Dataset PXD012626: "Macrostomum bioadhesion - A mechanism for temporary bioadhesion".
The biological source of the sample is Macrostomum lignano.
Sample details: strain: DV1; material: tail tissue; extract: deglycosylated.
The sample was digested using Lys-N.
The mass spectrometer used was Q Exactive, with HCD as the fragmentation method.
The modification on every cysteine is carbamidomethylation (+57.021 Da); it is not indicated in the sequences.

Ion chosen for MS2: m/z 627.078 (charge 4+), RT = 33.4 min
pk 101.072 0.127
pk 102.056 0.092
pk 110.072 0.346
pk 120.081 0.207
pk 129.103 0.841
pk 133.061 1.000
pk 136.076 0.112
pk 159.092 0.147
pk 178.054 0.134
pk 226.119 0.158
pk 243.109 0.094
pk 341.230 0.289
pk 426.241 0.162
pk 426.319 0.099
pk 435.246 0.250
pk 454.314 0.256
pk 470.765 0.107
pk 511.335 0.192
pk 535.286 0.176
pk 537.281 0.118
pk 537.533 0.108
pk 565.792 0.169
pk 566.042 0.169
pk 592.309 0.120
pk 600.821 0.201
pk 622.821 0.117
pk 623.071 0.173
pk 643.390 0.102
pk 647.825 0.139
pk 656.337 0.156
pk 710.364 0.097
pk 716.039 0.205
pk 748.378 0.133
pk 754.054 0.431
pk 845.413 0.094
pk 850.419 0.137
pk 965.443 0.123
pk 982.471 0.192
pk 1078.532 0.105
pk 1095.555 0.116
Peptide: RLALGDKDAENQVLHDRVDNLN
Probability: 99%
Could also be: none
Molecular formula: C104H173N35O37; Share of listed intensity explained: 65%; Bonds covered: 14 of 21; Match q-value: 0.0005; Observed mass: 2504.283 Da; Peptide ends: one end was not made by the enzyme; Order taken from the database: R1-A3, D6-D8, D16-D19
Fragment annotation:
ion	m/z
Q immonium	101.072
E immonium	102.056
H immonium	110.072
y1	133.061
NQ internal	243.109
b3	341.230
b8-H2O 2+	426.241
a4	426.319
b8 2+	435.246
b4	454.314
b9 2+	470.765
b5	511.335
b10 2+	535.286
b11 2+	592.309
p-NH3 4+	622.821
p-NH3 4+ 13C	623.071
b12-NH3 2+	647.825
b12 2+	656.337
b19 3+	716.039
b20 3+	754.054
y7	845.413
y8-NH3	965.443
y8	982.471
y9-NH3	1078.532
y9	1095.555